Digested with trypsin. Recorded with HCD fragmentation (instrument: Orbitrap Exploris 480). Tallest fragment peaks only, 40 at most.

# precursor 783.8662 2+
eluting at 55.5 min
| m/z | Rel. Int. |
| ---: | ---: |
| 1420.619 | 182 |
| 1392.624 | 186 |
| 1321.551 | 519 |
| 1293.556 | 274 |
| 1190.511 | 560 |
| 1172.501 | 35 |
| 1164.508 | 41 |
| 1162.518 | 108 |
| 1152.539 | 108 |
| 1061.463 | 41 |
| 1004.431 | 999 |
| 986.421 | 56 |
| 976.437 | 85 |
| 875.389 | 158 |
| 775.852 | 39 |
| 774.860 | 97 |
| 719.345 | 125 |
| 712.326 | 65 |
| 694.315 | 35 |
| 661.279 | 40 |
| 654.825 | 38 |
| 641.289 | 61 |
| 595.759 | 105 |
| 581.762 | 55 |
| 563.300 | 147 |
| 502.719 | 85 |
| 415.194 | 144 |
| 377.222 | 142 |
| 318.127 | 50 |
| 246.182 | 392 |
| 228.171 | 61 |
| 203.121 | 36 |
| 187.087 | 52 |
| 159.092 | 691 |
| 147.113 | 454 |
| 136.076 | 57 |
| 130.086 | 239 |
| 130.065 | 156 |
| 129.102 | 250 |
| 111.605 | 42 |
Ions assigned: 147.113 is y1 +K, 246.182 is y2 +V, 377.222 is y3 +M, 563.300 is y4 +W, 1152.539 is y9, 654.825 is y10^2 +R, 719.345 is y11^2 +E, 415.194 is b3 +EER, 641.289 is b5 +PE, 712.326 is b6 +A, 875.389 is b7 +Y, 1004.431 is b8 +E, 502.719 is b8^2, 1190.511 is b9 +W, 595.759 is b9^2, 1321.551 is b10 +M, 661.279 is b10^2, 1420.619 is b11 +V, 129.102 is y1-18, 130.086 is y1-17, 228.171 is y2-18, 694.315 is b6-18, 986.421 is b8-18, 1172.501 is b9-18, 976.437 is a8, 1162.518 is a9, 1293.556 is a10, 1392.624 is a11, 774.860 is precursor-18^2, 318.127 is int(WM), 136.076 is immonium Y, 159.092 is immonium W
Match: EERPEAYEWMVK, almost certain, 99%
Modifications: none
Molecular formula: C70H103N17O22S
Theoretical neutral mass: 1565.7184 Da
Intensity explained: 93%
Bonds covered: 10 of 11
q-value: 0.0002
Order not shown by the fragments: P4-E5